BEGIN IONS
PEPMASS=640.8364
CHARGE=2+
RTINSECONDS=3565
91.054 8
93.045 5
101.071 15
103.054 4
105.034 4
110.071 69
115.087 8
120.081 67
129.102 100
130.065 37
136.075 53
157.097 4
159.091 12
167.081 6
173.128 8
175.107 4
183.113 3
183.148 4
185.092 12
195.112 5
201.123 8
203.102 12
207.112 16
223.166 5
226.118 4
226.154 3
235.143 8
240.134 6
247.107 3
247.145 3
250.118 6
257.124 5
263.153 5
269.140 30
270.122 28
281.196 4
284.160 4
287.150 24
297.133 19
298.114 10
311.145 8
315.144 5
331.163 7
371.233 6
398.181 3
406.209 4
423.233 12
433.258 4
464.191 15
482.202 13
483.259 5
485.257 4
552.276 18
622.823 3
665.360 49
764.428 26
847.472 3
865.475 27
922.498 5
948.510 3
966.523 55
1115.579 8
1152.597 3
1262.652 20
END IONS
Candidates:
#1 QWTTVIERTF: 99%
Share of listed intensity explained: 39%
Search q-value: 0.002
Neutral mass: 1279.658 Da
Explained peaks: {"a1+": 101.071, "Imm-F": 120.081, "Imm-W": 159.091, "a2+": 287.150, "b2-H2O+": 297.133, "b2-NH3+": 298.114, "b2+": 315.144, "b3-H2O+": 398.181, "y3-NH3+": 406.209, "y3+": 423.233, "y4+": 552.276, "y5+": 665.360, "y6+": 764.428, "y7-H2O+": 847.472, "y7+": 865.475, "y8-H2O+": 948.510, "y8+": 966.523, "b9+": 1115.579, "y9+": 1152.597}

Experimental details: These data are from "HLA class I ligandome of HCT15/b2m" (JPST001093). In terms of species, the sample is from Homo sapiens. The spectra come from peptides that were not subjected to protease digestion. MS used: Q Exactive.